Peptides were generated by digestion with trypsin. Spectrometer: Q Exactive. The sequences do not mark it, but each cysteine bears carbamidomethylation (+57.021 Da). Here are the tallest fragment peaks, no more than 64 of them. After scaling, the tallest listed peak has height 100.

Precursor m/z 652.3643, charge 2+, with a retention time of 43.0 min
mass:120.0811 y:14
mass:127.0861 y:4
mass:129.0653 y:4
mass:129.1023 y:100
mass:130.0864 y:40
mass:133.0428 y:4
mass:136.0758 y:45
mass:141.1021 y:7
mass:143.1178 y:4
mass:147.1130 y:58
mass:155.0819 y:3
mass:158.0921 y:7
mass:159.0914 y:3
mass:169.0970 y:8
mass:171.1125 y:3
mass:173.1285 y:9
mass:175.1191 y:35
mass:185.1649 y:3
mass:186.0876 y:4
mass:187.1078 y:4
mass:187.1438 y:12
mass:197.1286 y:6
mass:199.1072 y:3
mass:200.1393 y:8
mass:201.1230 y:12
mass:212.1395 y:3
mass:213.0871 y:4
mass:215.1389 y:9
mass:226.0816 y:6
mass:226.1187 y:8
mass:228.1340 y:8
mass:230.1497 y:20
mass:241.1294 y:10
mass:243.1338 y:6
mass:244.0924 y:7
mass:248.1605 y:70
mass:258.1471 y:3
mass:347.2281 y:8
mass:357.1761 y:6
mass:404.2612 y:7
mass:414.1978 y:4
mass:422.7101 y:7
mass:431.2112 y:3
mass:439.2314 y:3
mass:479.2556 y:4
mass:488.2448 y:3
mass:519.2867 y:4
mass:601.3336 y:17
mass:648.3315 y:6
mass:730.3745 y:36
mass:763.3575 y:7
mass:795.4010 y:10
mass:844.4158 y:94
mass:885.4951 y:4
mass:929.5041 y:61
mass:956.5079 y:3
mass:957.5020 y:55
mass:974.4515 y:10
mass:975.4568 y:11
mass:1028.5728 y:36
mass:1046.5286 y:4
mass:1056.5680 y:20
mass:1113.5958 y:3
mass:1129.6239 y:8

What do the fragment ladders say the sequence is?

Taking the precursor at m/z 652.3643 with its charge of 2+, we get a neutral mass of 1302.714 Da.

The y series goes from the C-terminus, and its starting value is water plus a proton (19.018):
y1 147.1130: +128.0952 = K
y2 248.1605: +101.0475 = T
y3 347.2281: +99.0676 = V
From the last y ion to the whole peptide (MH+): 956.49 = unidentified residues

b-ion series, N-terminus onward, starting at 1.007 (a proton):
b(n) 488.2448: +487.2375 = unidentified residues
b(n) 601.3336: +113.0888 = L/I
b(n) 730.3745: +129.0409 = E
b(n) 844.4158: +114.0413 = N
b(n) 957.5020: +113.0862 = L/I
b(n) 1056.5680: +99.0660 = V
From the end of the b ladder to the whole peptide (MH+, less water): 229.14 = a gap, perhaps K + T

From these steps alone: {487.2375}LENLVTK. L stands for leucine or isoleucine, which have the same mass.

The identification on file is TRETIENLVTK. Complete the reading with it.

Gap 487.2375 -> TRET (487.239)
The peptide's calculated mass is 1302.714 Da.

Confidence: secure, 99%
Ion assignments: y1 at 147.1130 | y2 at 248.1605 | y3 at 347.2281 | b4 at 488.2448 | b5 at 601.3336 | b6 at 730.3745 | b7 at 844.4158 | b7^2 at 422.7101 | b8 at 957.5020 | b8^2 at 479.2556 | b9 at 1056.5680 | y1-H2O at 129.1023 | y1-NH3 at 130.0864 | y2-H2O at 230.1497 | y9-H2O at 1028.5728 | b2-NH3 at 241.1294 | b6-NH3^2 at 357.1761 | b7-NH3^2 at 414.1978 | a8 at 929.5041 | int(VT-CO) at 173.1285 | int(TI-CO) at 187.1438 | int(TI-H2O) at 197.1286 | int(NL-CO) at 200.1393 | int(VT) at 201.1230 | int(TI) at 215.1389 | int(EN-H2O) at 226.0816 | int(NL) at 228.1340 | int(IE) at 243.1338 | int(EN) at 244.0924